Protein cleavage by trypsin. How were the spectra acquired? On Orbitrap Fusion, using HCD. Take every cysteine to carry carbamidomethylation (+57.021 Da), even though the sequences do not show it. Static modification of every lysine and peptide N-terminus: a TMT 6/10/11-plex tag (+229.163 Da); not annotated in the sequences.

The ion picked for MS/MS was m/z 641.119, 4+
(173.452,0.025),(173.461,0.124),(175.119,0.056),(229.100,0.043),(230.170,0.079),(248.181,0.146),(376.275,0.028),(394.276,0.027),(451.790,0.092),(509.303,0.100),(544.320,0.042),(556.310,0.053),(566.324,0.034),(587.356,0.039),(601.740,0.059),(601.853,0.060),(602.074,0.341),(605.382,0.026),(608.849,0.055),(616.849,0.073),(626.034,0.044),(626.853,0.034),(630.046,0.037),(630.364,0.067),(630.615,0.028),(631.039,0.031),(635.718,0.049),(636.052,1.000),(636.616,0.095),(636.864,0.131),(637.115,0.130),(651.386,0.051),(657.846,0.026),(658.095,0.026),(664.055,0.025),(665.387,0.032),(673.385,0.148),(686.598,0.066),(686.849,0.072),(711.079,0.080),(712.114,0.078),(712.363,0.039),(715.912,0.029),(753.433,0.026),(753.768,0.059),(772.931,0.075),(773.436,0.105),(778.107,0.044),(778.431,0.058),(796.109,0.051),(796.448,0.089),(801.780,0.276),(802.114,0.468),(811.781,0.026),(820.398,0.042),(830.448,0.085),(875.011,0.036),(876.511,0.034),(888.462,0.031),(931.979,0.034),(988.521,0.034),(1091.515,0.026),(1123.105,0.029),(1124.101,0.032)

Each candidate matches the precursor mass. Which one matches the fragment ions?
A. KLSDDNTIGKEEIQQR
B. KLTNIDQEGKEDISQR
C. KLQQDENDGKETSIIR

Answer: A
Totals of matched b and y ions: 18 for A, 3 for B and 2 for C.

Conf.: very high
Matched peaks: 175.119 = y1 | 230.170 = whole tag | 394.276 = b3^2 | 451.790 = b4^2 | 509.303 = b5^2 | 544.320 = y4 | 566.324 = b6^2 | 587.356 = b10^3 | 608.849 = y8^2 | 616.849 = b7^2 | 630.364 = b11^3 | 636.616 = parent-H2O^4 | 636.864 = parent-NH3^4 | 637.115 = parent-NH3^4 iso1 | 665.387 = y9^2 | 673.385 = b8^2 | 711.079 = b13^3 | 715.912 = y10^2 | 753.768 = b14^3 | 772.931 = y11^2 | 773.436 = y11^2 iso1 | 796.448 = b15^3 | 830.448 = y12^2